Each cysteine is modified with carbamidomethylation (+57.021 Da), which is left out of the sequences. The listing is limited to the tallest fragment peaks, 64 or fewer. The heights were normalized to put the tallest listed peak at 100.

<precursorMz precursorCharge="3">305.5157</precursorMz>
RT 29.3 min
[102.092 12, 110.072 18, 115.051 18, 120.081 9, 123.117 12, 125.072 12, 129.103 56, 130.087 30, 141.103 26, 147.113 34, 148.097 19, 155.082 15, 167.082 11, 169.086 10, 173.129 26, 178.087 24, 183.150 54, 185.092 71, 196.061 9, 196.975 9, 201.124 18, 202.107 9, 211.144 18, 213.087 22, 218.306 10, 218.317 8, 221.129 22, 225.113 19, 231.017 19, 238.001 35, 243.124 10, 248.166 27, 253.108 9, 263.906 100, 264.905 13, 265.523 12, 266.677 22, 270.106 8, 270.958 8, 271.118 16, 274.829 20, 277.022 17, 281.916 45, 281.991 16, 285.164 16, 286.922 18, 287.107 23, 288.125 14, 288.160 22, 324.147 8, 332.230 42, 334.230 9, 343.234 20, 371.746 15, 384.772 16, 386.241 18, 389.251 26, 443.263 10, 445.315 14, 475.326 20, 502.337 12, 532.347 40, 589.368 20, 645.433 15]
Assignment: DPLSLK[GG]K
Estimated probability: 0.99
Lower-ranked matches: nothing close
Molecular formula: C40H71N11O13
Mass error: +2.2 ppm
Intensity explained: 20%
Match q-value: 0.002
Order taken from the database: D1-P2
Fragment assignments: 129.10 -> y1-H2O, 130.09 -> y1-NH3, 147.11 -> y1, 185.09 -> a2, 213.09 -> b2, 389.25 -> y2, 502.34 -> y3, 589.37 -> y4

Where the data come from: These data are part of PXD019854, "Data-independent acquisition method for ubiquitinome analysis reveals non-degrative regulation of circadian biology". Derived from Homo sapiens. Lysis in SDC buffer, reduction/alkylation, trypsin/LysC digestion; basic reversed-phase fractionation into 96 fractions concatenated into pools; K-ε-GG antibody diGly enrichment; nanoLC (50 cm C18) on Q Exactive HF-X, DDA Top12 HCD for library. Experimental condition: strain: U2OS; material: cells; treatment: MG132 (proteasome inhibitor); dose: 10 µM; time: 4 h; medium: DMEM with 10% fetal bovine serum; extract: diGly (K-ε-GG) antibody enrichment; fraction: pool P2. enzyme=trypsin. Fragmented using HCD.